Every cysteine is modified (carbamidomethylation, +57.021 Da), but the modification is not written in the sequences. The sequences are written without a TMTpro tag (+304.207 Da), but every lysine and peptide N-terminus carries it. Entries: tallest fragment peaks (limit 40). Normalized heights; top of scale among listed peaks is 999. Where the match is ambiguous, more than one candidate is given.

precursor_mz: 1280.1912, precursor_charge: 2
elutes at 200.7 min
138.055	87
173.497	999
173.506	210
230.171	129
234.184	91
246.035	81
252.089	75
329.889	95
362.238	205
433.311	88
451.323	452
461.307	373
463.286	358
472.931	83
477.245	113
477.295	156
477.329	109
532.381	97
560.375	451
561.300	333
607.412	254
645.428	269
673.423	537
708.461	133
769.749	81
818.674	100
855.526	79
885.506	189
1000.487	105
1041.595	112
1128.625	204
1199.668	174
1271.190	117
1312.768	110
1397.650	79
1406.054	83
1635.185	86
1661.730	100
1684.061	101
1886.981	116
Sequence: GTPIPDSSSTLASGEFTGVK
Certainty: confident
PTMs: only the fixed ones
Formula: C100[13C]14H185N23[15N]4O38
Precursor mass error: -1.8 ppm
Bond coverage: 11 of 19
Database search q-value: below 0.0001
Protein match: Epidermal growth factor receptor substrate 15-like 1 (Eps15l1, Q60902)
Protein's organism: Mus musculus
Precursor neutral mass: 2558.368 Da
Order taken from the database: P3-I4, P5-D6, S7-L11, G14-E15, G18-V19
Matched peaks: 451.323 [y1]; 607.412 [y3]; 708.461 [y4]; 855.526 [y5]; 1041.595 [y7]; 1128.625 [y8]; 1199.668 [y9]; 1886.981 [y16]; 362.238 [b1]; 463.286 [b2]; 673.423 [b4]; 885.506 [b6]; 433.311 [y1-H2O]; 532.381 [y2-H2O]; 645.428 [a4]; 1271.190 [precursor-H2O++]

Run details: Species: Mus musculus. Cleavage enzyme: trypsin. MS/MS on Orbitrap Fusion, fragmentation by HCD.